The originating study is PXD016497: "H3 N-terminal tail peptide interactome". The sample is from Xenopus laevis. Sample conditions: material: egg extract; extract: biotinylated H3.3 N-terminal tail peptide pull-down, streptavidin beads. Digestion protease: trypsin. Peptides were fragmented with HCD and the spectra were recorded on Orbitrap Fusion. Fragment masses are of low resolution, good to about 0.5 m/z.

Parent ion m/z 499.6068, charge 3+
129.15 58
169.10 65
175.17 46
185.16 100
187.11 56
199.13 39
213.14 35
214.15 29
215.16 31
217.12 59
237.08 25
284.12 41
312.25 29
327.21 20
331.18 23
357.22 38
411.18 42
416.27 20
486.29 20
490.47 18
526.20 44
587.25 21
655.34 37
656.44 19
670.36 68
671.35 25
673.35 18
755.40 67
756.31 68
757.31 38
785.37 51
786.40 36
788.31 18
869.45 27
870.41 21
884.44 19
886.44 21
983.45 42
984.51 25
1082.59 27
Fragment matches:
175.17: y1
284.12: b3-18
312.25: y2
411.18: y3
486.29: b9^2 or a5
526.20: y4
655.34: y5
656.44: y5+i
756.31: y6
757.31: y6+i
869.45: y7
983.45: y8
984.51: y8+i
1082.59: y9
Shortlist: {"LSTIVNLTEDVHR": 0.99}
Elemental formula: C64H109N19O22
Precursor mass error: -0.6 ppm
From protein: Midasin (XELAEV_18027277mg, A0A974HJW6)
Protein positions: 1718-1730
Taxon: Xenopus laevis
Observed mass: 1495.799 Da
Residues whose order the peaks leave open: L1-I4